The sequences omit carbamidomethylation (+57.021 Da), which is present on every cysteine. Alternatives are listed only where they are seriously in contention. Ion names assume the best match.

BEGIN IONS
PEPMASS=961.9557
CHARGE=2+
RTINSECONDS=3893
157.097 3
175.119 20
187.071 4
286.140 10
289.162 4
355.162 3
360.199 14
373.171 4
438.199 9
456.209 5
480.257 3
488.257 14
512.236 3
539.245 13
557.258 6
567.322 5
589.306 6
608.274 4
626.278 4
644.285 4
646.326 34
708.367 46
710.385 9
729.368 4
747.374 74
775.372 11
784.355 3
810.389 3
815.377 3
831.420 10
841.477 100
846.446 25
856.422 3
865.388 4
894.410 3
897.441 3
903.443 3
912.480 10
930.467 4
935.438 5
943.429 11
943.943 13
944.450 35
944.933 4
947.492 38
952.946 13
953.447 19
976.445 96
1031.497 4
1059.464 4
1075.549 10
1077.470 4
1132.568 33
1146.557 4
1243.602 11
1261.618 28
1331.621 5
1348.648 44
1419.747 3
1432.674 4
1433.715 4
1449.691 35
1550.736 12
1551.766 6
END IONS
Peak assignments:
- y7, 747.37
- y13, 1348.65
- y9, 947.49
- y14, 1449.69
- y6, 646.33
- y11, 1132.57
- y12, 1261.62
- y8, 846.45
- y1, 175.12
- prec-NH3(2+), 953.45
- y4, 488.26
- y3, 360.20
- prec-H2O(2+), 952.95
- y15, 1550.74
- y12-H2O, 1243.60
- b3, 286.14
- y10, 1075.55
- y5, 589.31
- b6-H2O, 557.26
- y13-NH3, 1331.62
- b5-H2O, 456.21
- b7-H2O, 644.29
- y2, 289.16
- y14-NH3, 1432.67
- b11-H2O, 1059.46
- b11, 1077.47
- b4, 373.17
- y9-NH3, 930.47
- int(GE), 187.07
- y7-H2O, 729.37
- b2, 157.10
- b4-H2O, 355.16
- y16-H2O(2+), 810.39
Rank 1: VGESTTST[Formyl]GQTVTGTQANR (prob. 0.90)
Calculated monoisotopic mass: 1921.8977 Da; Precursor error: -0.5 ppm; Backbone bonds with an ion: 17 of 18; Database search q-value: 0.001

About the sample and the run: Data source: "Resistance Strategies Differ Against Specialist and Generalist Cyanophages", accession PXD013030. Sample conditions: organism: Synechococcus; treatment: uninfected. The protease here was trypsin. The spectra come from Q Exactive, and fragmentation was by HCD.